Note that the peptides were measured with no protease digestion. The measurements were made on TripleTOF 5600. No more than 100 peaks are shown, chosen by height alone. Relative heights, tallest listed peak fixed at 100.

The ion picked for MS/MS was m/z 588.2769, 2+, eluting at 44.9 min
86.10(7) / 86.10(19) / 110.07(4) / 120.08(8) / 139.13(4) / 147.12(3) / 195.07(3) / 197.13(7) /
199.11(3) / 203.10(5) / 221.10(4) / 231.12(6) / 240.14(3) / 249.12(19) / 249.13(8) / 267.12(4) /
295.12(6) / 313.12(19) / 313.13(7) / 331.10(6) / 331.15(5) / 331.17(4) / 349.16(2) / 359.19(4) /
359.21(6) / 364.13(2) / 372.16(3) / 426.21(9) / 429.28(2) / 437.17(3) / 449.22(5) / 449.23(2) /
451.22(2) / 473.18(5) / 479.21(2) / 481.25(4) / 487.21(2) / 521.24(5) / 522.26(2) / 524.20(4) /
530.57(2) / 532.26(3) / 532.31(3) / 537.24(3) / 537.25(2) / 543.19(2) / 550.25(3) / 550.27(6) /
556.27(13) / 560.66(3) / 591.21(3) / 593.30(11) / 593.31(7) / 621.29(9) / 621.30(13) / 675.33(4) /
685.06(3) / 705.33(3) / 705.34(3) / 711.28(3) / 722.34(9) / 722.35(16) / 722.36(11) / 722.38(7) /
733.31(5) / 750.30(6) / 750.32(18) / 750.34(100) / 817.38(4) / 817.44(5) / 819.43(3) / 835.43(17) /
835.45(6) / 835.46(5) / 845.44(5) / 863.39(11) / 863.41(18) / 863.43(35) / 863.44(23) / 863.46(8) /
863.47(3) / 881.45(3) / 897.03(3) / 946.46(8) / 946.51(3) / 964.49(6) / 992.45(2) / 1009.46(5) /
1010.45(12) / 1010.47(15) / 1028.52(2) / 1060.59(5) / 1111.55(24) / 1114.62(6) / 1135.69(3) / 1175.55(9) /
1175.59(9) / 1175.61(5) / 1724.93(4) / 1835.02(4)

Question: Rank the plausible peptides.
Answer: REYTAEIM[Oxidation]F
Reliability: very high, 99%

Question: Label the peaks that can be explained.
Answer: 313.12 -> y2, 426.21 -> y3, 449.22 -> b3, 550.27 -> b4, 621.30 -> b5, 750.34 -> b6, 863.43 -> b7, 1010.47 -> b8, 249.12 -> y2-CH4SO, 537.24 -> y4-H2O, 532.26 -> b4-H2O, 267.12 -> b4-NH3++, 733.31 -> b6-NH3, 946.46 -> b8-CH4SO, 992.45 -> b8-H2O, 522.26 -> a4, 722.35 -> a6, 835.43 -> a7, 86.10 -> Imm-L/I, 120.08 -> Imm-F